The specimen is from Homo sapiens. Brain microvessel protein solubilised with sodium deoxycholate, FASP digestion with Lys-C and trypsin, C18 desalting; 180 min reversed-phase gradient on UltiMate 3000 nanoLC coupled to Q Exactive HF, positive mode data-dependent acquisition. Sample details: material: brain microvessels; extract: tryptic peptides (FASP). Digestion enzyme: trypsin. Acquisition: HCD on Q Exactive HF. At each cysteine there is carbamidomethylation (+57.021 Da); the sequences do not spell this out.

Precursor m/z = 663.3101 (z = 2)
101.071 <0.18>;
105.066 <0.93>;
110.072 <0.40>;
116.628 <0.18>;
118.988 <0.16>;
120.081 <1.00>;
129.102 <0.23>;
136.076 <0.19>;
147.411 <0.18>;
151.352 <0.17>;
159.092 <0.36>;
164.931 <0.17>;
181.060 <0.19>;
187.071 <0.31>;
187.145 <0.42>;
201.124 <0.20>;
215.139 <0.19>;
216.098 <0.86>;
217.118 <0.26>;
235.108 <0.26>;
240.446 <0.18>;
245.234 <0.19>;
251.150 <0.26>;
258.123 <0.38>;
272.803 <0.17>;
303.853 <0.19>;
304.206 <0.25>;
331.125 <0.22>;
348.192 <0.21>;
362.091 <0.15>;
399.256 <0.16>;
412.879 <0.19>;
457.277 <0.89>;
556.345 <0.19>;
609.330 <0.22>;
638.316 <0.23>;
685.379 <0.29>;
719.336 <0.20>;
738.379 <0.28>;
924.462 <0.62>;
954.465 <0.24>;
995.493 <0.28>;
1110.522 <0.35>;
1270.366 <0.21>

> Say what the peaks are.
609.330 = y5 | 738.379 = y6 | 924.462 = y7 | 995.493 = y8 | 1110.522 = y9 | 216.098 = b2 | 331.125 = b3 | 348.192 = SLF internal | 101.071 = Imm-Q | 120.081 = Imm-F | 159.092 = Imm-W

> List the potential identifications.
SQDAWESLFSR
Estimated confidence: 99%
Other possibilities: none

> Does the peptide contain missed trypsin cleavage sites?
Zero missed sites.

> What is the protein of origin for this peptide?
Fatty acid synthase (FASN, P49327), residues 1373 to 1383.

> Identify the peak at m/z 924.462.
m/z 924.462, ion y7, the last 7 residues (WESLFSR), charge 1+.